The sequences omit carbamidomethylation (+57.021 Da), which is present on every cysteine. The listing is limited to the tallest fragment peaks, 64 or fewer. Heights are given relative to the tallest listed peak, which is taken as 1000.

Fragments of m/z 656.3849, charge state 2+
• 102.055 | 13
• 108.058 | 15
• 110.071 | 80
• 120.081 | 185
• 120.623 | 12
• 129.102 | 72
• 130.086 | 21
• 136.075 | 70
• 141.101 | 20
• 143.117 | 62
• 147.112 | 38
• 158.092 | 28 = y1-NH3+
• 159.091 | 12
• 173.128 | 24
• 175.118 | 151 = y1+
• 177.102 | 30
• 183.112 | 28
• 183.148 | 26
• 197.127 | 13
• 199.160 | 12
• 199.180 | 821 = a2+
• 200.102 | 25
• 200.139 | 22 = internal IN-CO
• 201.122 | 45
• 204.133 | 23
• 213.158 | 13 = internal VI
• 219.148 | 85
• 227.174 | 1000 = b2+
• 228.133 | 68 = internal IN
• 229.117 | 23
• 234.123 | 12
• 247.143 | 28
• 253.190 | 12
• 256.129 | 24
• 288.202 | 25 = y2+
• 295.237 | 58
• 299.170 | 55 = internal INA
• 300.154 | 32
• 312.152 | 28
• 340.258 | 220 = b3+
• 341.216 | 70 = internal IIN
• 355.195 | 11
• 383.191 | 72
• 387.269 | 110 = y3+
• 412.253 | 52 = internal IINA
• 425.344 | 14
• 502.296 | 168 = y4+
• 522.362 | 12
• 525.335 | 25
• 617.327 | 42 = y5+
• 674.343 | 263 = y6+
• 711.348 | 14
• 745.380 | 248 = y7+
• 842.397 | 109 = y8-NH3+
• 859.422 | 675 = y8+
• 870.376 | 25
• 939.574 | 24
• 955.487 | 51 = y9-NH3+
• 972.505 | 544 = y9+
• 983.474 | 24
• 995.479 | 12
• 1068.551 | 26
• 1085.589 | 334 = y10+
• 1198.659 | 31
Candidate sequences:
1) ILIINAGDDVIR (0.99)
Calculated mass: 1310.7558 Da | Precursor mass error: -0.4 ppm | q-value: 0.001 | Source protein: Probable acetylornithine aminotransferase, mitochondrial (argD, Q55DT8) | Measured neutral mass: 1310.755 Da

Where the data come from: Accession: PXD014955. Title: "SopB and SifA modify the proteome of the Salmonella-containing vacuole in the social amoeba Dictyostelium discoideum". Species listed for the study: Dictyostelium discoideum and Salmonella enterica subsp. enterica serovar Typhimurium str. 14028S. Sample conditions: fraction: gel slice 6. Proteins were cut into peptides with trypsin. Data were collected with HCD fragmentation on Q Exactive.